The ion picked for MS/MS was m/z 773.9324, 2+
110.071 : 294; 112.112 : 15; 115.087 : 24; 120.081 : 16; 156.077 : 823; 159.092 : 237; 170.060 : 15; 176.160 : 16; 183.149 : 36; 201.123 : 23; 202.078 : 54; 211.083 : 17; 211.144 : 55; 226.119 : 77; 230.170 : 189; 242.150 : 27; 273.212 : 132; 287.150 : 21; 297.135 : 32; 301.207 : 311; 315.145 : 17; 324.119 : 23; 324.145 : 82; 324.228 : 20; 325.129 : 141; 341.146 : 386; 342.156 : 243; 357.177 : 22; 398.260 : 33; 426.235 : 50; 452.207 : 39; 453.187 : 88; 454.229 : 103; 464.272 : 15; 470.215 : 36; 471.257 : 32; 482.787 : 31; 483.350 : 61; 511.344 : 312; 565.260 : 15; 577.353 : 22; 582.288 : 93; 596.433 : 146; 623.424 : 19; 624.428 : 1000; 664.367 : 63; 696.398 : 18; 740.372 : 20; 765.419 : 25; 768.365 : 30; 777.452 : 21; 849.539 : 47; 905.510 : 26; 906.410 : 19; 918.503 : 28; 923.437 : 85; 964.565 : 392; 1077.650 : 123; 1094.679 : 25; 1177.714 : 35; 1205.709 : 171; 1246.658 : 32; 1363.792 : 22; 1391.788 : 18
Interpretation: [TMT6plex]-APLLPQDIQWH (prob. 0.99)
PTMs: a TMT 6/10/11-plex tag on the N-terminus; Elemental formula: C70[13C]4H112N17[15N]O18; Theoretical neutral mass: 1545.8507 Da; Precursor error: -0.3 ppm; Share of listed intensity explained: 90%; Cleavages seen: 9 of 10; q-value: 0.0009; Protein match: Pyridoxal phosphate homeostasis protein (EU348_21550, A0A411DT85); Cleavage: one end was not made by the enzyme
Peak annotations:
* 624.43 = b4
* 156.08 = y1
* 964.57 = b7
* 341.15 = int. PQD
* 511.34 = b3
* 301.21 = b1
* 110.07 = imm H
* 342.16 = y2
* 159.09 = imm W
* 230.17 = cleaved tag
* 1205.71 = b9
* 596.43 = a4
* 273.21 = a1
* 1077.65 = b8
* 454.23 = int. LPQD
* 582.29 = int. PQDIQ
* 453.19 = y3-NH3
* 923.44 = y7
* 324.15 = y2-H2O
* 226.12 = int. PQ
* 664.37 = int. PLLPQD
* 483.35 = a3
* 211.14 = int. PL
* 849.54 = b6
* 452.21 = y3-H2O
* 183.15 = int. PL-CO
* 470.22 = y3
* 1177.71 = a9
* 398.26 = b2
* 1246.66 = y10
* 768.37 = int. PQDIQW
* 242.15 = int. IQ
* 765.42 = precursor-NH3 2+
* 357.18 = int. QDI
* 1363.79 = a10
* 287.15 = int. QW-CO
* 324.23 = int. PLL
* 906.41 = y7-NH3
* 1391.79 = b10
* 315.15 = int. QW

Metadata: The biological material was derived from Chryseobacterium sp. P567. The sample: strain: WX1; material: cells; time: 24 h; medium: doxycycline degradation medium. The digest was prepared with trypsin. Data were collected with HCD fragmentation on Orbitrap Exploris 480.